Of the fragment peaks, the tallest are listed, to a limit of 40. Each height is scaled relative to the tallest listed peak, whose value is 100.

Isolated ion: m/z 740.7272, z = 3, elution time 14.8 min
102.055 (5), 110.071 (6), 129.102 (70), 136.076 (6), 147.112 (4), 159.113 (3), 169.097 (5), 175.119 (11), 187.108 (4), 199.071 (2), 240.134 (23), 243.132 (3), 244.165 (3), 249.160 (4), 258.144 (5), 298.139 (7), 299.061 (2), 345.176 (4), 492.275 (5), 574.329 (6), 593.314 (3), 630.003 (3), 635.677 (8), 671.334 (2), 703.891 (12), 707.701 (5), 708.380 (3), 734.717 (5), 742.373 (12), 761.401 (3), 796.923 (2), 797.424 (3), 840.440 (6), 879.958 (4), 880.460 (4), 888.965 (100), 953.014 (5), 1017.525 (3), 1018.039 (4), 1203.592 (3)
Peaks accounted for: 175.119 = y1+ +R, 574.329 = y5+, 703.891 = y12++, 761.401 = y13++ +D, 796.923 = y14++ +A, 840.440 = y15++ +S, 888.965 = y16++ +P, 953.014 = y17++ +K, 635.677 = y17+++, 707.701 = y19+++ +SE, 187.108 = b2+ +VS, 879.958 = y16-H2O++, 880.460 = y16-NH3++, 169.097 = b2-H2O+, 298.139 = b3-H2O+, 159.113 = a2+, 734.717 = precursor-H2O+++, 240.134 = internal-EK-H2O, 258.144 = internal-EK, 345.176 = internal-SEK, 102.055 = E immonium, 136.076 = Y immonium, 797.424 = y14++ 13C
Candidates:
  VSEKPSADYVLSVRDTQAVR 99%
Modified residues: none
Calculated mass: 2219.1546 Da
Precursor mass error: +2.3 ppm
Share of listed intensity explained: 64%
Cleavages seen: 10 of 19
From protein: Protein-tyrosine kinase 6 (PTK6, Q13882)

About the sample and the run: Taxon: Homo sapiens. The study asks how cell context and receptor type shape phosphorylation dynamics of the MEK/ERK module after hepatocyte growth factor or interleukin-6 stimulation. Primary hepatocytes are compared with the HaCaT cell line, combining quantitative mass spectrometry of ERK phospho-forms with dynamic modelling. The approach is also applied to human hepatocellular carcinoma samples. Protease for the digest: trypsin. The fragments were produced by HCD.